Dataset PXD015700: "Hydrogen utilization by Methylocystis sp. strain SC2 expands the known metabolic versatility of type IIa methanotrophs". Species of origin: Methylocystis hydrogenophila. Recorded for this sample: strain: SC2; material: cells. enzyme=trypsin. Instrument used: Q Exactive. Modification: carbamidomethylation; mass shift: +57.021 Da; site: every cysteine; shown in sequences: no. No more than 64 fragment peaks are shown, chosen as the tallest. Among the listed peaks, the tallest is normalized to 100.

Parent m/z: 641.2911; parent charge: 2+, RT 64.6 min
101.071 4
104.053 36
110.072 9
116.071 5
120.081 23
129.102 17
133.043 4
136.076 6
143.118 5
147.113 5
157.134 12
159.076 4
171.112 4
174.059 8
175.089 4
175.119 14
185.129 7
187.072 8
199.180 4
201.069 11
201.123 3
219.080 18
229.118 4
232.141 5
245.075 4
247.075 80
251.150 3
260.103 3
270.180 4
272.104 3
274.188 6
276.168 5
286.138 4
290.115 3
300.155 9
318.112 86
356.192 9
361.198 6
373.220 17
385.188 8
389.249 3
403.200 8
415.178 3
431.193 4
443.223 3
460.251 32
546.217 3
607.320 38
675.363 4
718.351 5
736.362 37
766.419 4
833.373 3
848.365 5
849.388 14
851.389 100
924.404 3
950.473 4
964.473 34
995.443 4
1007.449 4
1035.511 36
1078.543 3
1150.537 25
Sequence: MDALDEFSPTR (99%)
Chemical formula: C54H84N14O20S | Calculated monoisotopic mass: 1280.5707 Da | Error: -2.4 ppm | Bonds covered: 10 of 10 | From protein: Signal recognition particle protein (ffh, A0ABX6EHS4) | Residues whose order the peaks leave open: none
Peaks accounted for: y7 851.389 | b3 318.112 | b2 247.075 | y5 607.320 | y6 736.362 | imm(M) 104.053 | y9 1035.511 | y8 964.473 | y4 460.251 | y10 1150.537 | imm(F) 120.081 | a2 219.080 | y3 373.220 | y1 175.119 | internal-AL-CO 157.134 | internal-DAL 300.155 | y3-NH3 356.192 | a4 403.200 | internal-DA 187.072 | internal-AL 185.129 | y2 276.168 | y6-H2O 718.351 | internal-DA-CO 159.076 | b4 431.193 | internal-SPT 286.138 | internal-LD 229.118 | internal-DE 245.075 | y4-NH3 443.223 | b5 546.217 | internal-LD-CO 201.123 | y7-H2O 833.373 | a3 290.115